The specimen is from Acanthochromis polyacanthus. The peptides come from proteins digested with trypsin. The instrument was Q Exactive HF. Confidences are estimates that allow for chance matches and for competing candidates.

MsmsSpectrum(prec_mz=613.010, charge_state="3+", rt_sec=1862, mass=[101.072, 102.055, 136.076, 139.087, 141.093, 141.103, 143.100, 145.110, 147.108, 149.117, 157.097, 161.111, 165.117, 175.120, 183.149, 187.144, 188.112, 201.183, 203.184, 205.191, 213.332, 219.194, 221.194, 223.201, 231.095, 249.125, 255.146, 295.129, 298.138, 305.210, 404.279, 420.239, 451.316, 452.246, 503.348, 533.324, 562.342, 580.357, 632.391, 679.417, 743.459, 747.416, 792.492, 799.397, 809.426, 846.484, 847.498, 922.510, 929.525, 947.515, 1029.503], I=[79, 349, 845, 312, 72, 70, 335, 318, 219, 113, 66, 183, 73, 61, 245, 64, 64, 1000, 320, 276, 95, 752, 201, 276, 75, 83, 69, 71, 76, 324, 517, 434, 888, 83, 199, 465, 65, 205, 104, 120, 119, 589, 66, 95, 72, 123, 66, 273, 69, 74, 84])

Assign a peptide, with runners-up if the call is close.
(itraq8)-VVEDVTEFYK(itraq8)
Certainty: high

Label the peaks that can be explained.
- y1, 451.32
- b1, 404.28
- b2, 503.35
- b3, 632.39
- b4, 747.42
- b5, 846.48
- b6-H2O, 929.53
- imm. E, 102.06
- imm. Y, 136.08
- cleaved tag, 305.21

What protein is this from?
Tetraspanin (A0A3Q1F616), residues 116 to 125; it is shared, with other genes numbering 2.

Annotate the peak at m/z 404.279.
m/z 404.279 represents b1, namely the first residue (V), charge 1+.

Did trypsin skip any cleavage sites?
No, none.

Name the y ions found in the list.
y1.